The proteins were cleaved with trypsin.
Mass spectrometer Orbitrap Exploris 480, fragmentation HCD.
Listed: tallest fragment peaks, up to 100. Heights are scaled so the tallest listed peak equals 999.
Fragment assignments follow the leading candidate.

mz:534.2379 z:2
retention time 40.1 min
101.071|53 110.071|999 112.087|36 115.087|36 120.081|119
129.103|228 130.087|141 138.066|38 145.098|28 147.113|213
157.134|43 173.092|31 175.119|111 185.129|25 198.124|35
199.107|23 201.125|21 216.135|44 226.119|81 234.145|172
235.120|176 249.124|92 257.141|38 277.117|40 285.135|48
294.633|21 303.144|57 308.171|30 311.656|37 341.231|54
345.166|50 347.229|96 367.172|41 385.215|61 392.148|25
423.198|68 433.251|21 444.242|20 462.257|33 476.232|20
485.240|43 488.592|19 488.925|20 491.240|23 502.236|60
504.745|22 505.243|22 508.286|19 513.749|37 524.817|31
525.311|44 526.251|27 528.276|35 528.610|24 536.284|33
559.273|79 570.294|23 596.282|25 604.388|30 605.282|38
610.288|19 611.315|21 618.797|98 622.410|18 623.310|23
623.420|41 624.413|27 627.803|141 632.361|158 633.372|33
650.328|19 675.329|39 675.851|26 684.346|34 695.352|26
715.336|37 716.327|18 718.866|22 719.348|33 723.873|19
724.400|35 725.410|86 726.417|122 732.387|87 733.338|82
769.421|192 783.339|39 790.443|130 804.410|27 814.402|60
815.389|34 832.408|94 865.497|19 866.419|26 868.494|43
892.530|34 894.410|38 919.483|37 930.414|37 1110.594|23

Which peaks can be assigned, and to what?
- 147.113: y1 +K
- 508.286: y4 +TM[+15.9949]L
- 623.310: y5 +D
- 783.339: y6 +C[+57.0215]
- 930.414: y7 +F
- 285.135: b2 +HF
- 129.103: y1-H2O
- 130.087: y1-NH3
- 257.141: a2
- 502.236: precursor-CH4SO 2+
- 110.071: imm H
- 120.081: imm F

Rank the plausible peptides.
HFC[+57.0215]DTM[+15.9949]LK (very strong, 99%)
Further peaks fit a co-eluting peptide: HPQQNQVHGIDISK, charge 3, m/z 534.28; its peaks: y2 234.145, b2 235.120, y3 347.229, y4 462.257, b4 491.240, b5 605.282, y6 632.361, b6 733.338, y7 769.421, b7 832.408, y8 868.494, y10 1110.594